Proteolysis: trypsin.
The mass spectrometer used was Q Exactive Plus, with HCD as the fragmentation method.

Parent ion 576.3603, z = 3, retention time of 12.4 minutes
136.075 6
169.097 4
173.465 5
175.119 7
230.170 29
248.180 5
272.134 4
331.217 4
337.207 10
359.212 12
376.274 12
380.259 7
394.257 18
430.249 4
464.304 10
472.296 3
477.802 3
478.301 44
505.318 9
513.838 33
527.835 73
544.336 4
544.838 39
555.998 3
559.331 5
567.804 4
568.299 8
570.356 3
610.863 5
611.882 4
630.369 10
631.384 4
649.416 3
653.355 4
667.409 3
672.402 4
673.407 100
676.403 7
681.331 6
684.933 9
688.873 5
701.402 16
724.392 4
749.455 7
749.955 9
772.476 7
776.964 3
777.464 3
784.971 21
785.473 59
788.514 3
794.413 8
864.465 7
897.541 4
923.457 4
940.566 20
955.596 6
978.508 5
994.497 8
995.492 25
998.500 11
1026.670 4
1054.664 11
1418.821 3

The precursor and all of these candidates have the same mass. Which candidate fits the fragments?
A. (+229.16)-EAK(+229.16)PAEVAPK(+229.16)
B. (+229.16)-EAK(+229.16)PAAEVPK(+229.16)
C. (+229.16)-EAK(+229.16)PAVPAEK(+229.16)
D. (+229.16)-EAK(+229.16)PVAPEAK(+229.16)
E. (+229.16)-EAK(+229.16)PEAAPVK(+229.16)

C; (+229.16)-EAK(+229.16)PAVPAEK(+229.16). Matches among the b and y ions: 11 for A, 11 for B, 17 for C, 12 for D and 8 for E.

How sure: firm, 99%
Peak assignments: 169.097 [internal PA], 230.170 [cleaved tag], 331.217 [a1+], 337.207 [y4++], 359.212 [b1+], 376.274 [y1+], 394.257 [b3++], 430.249 [b2+], 478.301 [b5++], 505.318 [y2+], 527.835 [b6++], 559.331 [y3-NH3+], 570.356 [p-H2O+++], 611.882 [b8++], 649.416 [y8++], 673.407 [y4+], 676.403 [b9++], 684.933 [y9++], 772.476 [y5+], 940.566 [y7+], 955.596 [b5+], 1026.670 [a6+], 1054.664 [b6+]